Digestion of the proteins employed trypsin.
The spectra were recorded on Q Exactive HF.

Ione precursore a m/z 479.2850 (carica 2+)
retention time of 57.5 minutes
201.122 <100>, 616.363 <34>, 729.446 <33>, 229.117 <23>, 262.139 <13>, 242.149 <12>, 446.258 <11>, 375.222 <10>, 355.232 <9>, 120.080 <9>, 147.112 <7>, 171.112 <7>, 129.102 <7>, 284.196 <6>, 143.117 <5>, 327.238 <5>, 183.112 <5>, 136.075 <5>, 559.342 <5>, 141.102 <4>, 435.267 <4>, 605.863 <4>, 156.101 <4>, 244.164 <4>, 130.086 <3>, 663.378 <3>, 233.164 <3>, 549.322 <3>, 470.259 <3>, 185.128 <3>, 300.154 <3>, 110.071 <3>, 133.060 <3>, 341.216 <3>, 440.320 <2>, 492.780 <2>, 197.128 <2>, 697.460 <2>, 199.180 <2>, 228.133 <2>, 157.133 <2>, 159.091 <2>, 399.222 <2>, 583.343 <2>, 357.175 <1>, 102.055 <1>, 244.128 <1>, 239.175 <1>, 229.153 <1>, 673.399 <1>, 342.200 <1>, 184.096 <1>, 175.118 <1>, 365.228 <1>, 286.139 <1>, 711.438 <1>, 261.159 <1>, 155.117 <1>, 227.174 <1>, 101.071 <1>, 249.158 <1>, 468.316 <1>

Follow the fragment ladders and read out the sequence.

The precursor ion at m/z 479.2850 carries charge 2+, so its neutral mass is 956.555 Da.

y ladder (C-terminus first), start = water + proton (19.018):
y1 147.112: +128.094 = K
y2 262.139: +115.027 = D
y3 375.222: +113.083 = L/I
y4 446.258: +71.036 = A
y5 559.342: +113.084 = L/I
y6 616.363: +57.021 = G
y7 729.446: +113.083 = L/I
From the last y ion up to MH+: 228.12 = possibly D + L/I, or E + V (order not shown)

b ions: N-terminus first, starting mass one proton (1.007):
b2 229.117: +228.110 = possibly D + L/I, or E + V, or M + P (order not shown)
b3 342.200: +113.083 = L/I
b4 399.222: +57.022 = G
b6 583.343: +184.121 = possibly A + L/I (order not shown)
From the final b ion to the whole peptide (MH+ minus water): 356.21 = a gap (residues unknown)

So far the sequence reads <228.110>LGLALDK, with masses in place of the unread parts. Mass does not tell L from I, so L stands for either.

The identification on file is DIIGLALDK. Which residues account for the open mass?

228.110 = DI (calculated 228.111)
Whole peptide: calculated 956.554 Da, measured 956.555.

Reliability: high
Peak labels: 201.12 (a2); 616.36 (y6); 729.45 (y7); 229.12 (b2); 262.14 (y2); 242.15 (internal GLA); 446.26 (y4); 375.22 (y3); 355.23 (internal IGLA); 147.11 (y1); 171.11 (internal IG); 129.10 (y1-H2O); 284.20 (internal IIG); 143.12 (internal IG-CO); 559.34 (y5); 130.09 (y1-NH3); 185.13 (internal LA); 300.15 (internal ALD); 199.18 (internal II-CO); 157.13 (internal LA-CO); 399.22 (b4); 583.34 (b6); 244.13 (y2-H2O); 342.20 (b3); 365.23 (y7 2+); 711.44 (y7-H2O); 227.17 (internal II)